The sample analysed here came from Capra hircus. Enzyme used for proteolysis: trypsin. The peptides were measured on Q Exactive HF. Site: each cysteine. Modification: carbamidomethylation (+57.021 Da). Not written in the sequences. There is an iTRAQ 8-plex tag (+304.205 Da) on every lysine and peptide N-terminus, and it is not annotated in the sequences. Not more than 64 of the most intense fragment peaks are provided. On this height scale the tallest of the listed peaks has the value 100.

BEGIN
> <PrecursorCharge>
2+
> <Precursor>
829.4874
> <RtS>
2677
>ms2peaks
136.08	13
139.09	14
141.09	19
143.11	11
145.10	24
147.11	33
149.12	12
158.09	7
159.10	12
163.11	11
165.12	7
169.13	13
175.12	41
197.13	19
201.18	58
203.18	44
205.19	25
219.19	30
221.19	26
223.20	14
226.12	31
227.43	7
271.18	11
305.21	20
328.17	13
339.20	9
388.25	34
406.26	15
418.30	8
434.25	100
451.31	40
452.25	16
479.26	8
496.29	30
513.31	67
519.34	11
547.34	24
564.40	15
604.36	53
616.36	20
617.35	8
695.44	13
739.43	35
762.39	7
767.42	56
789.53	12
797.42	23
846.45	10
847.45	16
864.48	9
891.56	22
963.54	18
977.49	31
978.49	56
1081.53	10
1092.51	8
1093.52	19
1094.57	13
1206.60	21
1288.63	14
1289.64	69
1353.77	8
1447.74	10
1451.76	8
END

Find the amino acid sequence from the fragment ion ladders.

The precursor's neutral mass is 1656.960 Da, given m/z 829.4874 and charge 2+.

Starting from water plus a proton (19.018), the y series reads from the C-terminus:
y1 451.31: +432.29 = K(+304.21)
y2 564.40: +113.09 = L/I
y3 695.44: +131.04 = M
y5 891.56: +196.12 = a gap consistent with P + V
Gap between the last y ion and the whole peptide (MH+): 766.41 = a gap (residues unknown)

b series, reading in from the N-terminus, initial value a proton (1.007):
b1 434.25: +433.24 = E with the terminal +304.21
b2 547.34: +113.09 = L/I
b3 604.36: +57.02 = G
b4 767.42: +163.06 = Y
b5 864.48: +97.06 = P
b6 963.54: +99.06 = V
b7 1094.57: +131.03 = M
Final b -> MH+ less water: 545.39 = a gap consistent with K(+304.21) + L/I

The spectrum is assigned to EIGYPVMIK, calculated mass 1656.973 Da. The ladders do not distinguish L from I.

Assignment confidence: very strong, 99%
Peak identities:
- b1, 434.25
- b4, 767.42
- b3, 604.36
- y1, 451.31
- a4, 739.43
- b2, 547.34
- y5, 891.56
- b6, 963.54
- y2, 564.40
- a1, 406.26
- y3, 695.44
- b7, 1094.57
- imm(Y), 136.08
- a2, 519.34
- b5-H2O, 846.45
- b5, 864.48